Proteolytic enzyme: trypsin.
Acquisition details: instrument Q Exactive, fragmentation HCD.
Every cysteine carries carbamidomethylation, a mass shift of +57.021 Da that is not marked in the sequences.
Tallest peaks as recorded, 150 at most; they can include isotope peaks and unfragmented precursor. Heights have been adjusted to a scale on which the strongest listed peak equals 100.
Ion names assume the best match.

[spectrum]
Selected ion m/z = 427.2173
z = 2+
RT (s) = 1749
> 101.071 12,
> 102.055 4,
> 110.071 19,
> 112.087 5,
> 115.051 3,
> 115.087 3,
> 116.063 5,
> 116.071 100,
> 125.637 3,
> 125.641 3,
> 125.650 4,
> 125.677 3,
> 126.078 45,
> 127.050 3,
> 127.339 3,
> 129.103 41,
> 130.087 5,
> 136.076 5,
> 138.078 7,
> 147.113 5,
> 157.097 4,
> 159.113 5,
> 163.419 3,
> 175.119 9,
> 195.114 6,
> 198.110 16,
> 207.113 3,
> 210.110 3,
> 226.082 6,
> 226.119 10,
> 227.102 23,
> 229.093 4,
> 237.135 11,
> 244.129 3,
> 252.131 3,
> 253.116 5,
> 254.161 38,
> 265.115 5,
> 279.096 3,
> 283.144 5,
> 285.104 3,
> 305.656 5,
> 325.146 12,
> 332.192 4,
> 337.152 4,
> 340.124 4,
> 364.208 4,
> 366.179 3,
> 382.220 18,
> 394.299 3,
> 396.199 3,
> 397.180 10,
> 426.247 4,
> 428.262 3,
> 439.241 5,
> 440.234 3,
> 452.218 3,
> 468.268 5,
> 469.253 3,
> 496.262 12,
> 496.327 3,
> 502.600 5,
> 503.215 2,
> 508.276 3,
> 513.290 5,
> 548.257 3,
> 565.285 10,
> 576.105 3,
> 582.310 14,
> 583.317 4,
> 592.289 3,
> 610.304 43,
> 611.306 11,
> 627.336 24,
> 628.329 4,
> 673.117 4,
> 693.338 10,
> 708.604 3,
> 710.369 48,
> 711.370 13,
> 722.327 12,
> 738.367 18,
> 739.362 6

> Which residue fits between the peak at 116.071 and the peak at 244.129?
Gap 128.058: glutamine (Q), residue mass 128.059.

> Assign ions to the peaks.
116.071 [y1 +P], 244.129 [y2 +Q], 254.161 [b2 +RP], 382.220 [b3 +Q], 439.241 [b4 +G], 496.262 [b5 +G], 610.304 [b6 +N], 305.656 [b6++], 738.367 [b7 +Q], 226.119 [y2-H2O], 227.102 [y2-NH3], 397.180 [y4-H2O], 237.135 [b2-NH3], 364.208 [b3-H2O], 592.289 [b6-H2O], 468.268 [a5], 582.310 [a6], 710.369 [a7], 229.093 [internal-GGN], 101.071 [Imm-Q], 112.087 [Imm-R-NH3], 583.317 [a6 isotope], 611.306 [b6 isotope], 711.370 [a7 isotope]

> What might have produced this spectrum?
{"RPQGGNQP": "high"}

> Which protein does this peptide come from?
Basic salivary proline-rich protein 3 (PRB3, Q04118, Homo sapiens), residues 40 to 47; the same sequence is also encoded elsewhere (other genes: 1).

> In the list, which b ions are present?
b2, b3, b4, b5, b6 and b7.

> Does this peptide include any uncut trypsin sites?
No.